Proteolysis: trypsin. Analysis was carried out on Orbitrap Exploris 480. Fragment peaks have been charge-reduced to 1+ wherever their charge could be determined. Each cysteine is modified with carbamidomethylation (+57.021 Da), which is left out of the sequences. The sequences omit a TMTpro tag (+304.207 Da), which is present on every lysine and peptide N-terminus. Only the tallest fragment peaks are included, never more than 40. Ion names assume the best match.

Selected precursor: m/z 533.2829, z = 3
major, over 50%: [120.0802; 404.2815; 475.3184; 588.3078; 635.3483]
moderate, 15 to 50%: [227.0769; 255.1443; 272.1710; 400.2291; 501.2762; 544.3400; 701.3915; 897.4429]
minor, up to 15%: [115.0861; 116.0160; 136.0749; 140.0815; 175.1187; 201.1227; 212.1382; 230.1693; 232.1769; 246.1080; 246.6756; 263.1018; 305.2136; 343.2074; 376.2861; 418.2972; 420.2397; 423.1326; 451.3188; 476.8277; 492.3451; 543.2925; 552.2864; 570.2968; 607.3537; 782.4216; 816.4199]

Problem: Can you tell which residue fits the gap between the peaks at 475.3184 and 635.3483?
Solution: With a residue mass of 160.0306, cysteine (C) with carbamidomethylation matches the gap of 160.0299.

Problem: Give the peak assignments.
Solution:
  120.0802 Imm-F
  175.1187 y1
  201.1227 VT internal
  255.1443 y2-NH3
  263.1018 FD internal
  272.1710 y2
  305.2136 tag ion
  343.2074 y3
  376.2861 a1
  400.2291 y4
  404.2815 b1
  423.1326 CFD internal
  475.3184 b2
  501.2762 y5
  607.3537 a3
  635.3483 b3
  701.3915 y7
  782.4216 b4
  816.4199 y8
  897.4429 b5

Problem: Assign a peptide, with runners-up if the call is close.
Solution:
#1 VACFDVTTGAPR - 99%

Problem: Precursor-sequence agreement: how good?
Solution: Error +0.9 ppm vs. calculated m/z 533.2824.

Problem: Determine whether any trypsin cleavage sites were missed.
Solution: Missed sites: 0.

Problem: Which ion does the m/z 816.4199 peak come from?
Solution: That's y8 at m/z 816.4199, in other words the last 8 residues (DVTTGAPR), charge 1+.

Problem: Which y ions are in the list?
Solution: y1, y2, y3, y4, y5, y7 and y8.